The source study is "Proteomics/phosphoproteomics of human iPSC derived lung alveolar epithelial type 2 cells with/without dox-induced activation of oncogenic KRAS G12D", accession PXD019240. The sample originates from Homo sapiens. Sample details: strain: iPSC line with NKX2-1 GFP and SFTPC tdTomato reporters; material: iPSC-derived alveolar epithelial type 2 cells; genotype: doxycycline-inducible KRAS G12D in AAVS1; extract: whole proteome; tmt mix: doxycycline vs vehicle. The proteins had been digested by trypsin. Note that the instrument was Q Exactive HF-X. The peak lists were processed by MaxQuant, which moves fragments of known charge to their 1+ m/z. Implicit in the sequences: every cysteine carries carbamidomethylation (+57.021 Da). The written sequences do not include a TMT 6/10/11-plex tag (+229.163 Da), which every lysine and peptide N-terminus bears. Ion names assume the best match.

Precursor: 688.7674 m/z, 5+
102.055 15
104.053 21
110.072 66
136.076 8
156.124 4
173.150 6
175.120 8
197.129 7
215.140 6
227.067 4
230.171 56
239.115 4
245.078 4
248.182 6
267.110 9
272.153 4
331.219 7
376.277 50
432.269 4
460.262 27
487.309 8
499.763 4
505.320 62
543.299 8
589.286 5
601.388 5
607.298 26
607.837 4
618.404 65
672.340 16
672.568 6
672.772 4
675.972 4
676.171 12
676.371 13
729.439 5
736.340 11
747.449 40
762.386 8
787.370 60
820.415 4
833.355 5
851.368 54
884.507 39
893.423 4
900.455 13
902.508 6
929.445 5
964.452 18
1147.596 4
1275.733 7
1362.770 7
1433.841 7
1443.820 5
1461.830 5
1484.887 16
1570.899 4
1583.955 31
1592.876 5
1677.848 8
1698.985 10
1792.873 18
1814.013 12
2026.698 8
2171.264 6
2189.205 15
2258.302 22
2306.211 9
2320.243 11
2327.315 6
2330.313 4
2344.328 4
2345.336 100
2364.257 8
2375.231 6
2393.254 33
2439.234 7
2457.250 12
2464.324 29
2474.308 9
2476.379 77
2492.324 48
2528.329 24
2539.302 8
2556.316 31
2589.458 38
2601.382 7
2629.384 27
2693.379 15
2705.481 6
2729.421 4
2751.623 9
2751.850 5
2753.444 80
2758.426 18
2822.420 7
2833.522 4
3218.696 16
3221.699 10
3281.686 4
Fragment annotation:
* 376.277 = y1 +K
* 505.320 = y2 +E
* 618.404 = y3 +L
* 747.449 = y4 +E
* 884.507 = y5 +H
* 1484.887 = y9
* 1583.955 = y10 +V
* 1698.985 = y11 +D
* 1814.013 = y12 +D
* 2171.264 = y13 +K
* 2258.302 = y14 +S
* 2345.336 = y15 +S
* 2476.379 = y16 +M
* 2589.458 = y17 +L
* 2833.522 = y19 +ED
* 331.219 = b1 +T
* 460.262 = b2 +E
* 607.298 = b3 +M(ox)
* 736.340 = b4 +E
* 851.368 = b5 +D
* 964.452 = b6 +L
* 2457.250 = b16
* 2556.316 = b17 +V
* 2693.379 = b18 +H
* 2822.420 = b19 +E
* 487.309 = y2-H2O
* 729.439 = y4-H2O
* 2327.315 = y15-H2O
* 543.299 = b3-CH4SO
* 589.286 = b3-H2O
* 672.340 = b4-CH4SO
* 787.370 = b5-CH4SO
* 833.355 = b5-H2O
* 900.455 = b6-CH4SO
* 1677.848 = b11-CH4SO
* 1792.873 = b12-CH4SO
* 2306.211 = b15-CH4SO
* 2393.254 = b16-CH4SO
* 2439.234 = b16-H2O
* 2492.324 = b17-CH4SO
* 2539.302 = b17-NH3
* 2629.384 = b18-CH4SO
* 2758.426 = b19-CH4SO
* 432.269 = a2
* 2528.329 = a17
* 675.972 = p-CH4SO^5
* 227.067 = internal-ED-H2O
* 239.115 = internal-HE-CO
* 245.078 = internal-ED
* 267.110 = internal-HE
* 601.388 = internal-VGKS
* 102.055 = Imm-E
* 104.053 = Imm-M
* 110.072 = Imm-H
* 230.171 = tag ion
* 676.171 = p-CH4SO^5 M+1
* 676.371 = p-CH4SO^5 M+2
Sequences that fit:
- TEM(ox)EDLMSSKDDVGKSVHELEK (99%)
Bonds covered: 19 of 21
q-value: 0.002
Organism: Homo sapiens